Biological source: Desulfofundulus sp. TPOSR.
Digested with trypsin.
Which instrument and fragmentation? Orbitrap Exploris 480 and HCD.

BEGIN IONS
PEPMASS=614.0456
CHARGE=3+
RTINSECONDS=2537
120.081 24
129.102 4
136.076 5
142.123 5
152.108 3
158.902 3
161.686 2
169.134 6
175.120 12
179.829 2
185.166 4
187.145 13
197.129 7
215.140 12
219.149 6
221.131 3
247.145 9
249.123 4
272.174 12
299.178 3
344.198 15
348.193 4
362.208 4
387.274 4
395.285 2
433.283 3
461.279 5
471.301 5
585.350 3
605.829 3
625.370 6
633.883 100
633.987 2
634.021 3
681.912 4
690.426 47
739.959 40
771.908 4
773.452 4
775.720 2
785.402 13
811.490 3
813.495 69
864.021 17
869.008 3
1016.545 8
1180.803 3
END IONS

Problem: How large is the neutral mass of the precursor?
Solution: 1839.115 Da, found by subtracting 1.00728 from the m/z and multiplying the difference by 3.

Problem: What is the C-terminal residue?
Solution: Arginine [R].

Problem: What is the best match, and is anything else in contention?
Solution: LTFVLPVEIGRVEIVR
Chance of being right: 0.99
Competing matches: none

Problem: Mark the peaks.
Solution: imm F 120.081 | y1 175.120 | a2 187.145 | b2-H2O 197.129 | b2 215.140 | internal FV-CO 219.149 | internal TF-CO 221.131 | internal FV 247.145 | internal TF 249.123 | b3-H2O 344.198 | internal TFV 348.193 | b3 362.208 | y3 387.274 | a4 433.283 | b4 461.279 | y8^2 471.301 | y11-NH3^2 625.370 | y11^2 633.883 | y12-NH3^2 681.912 | y12^2 690.426 | y13^2 739.959 | y7-NH3 811.490 | y14^2 813.495 | y15^2 864.021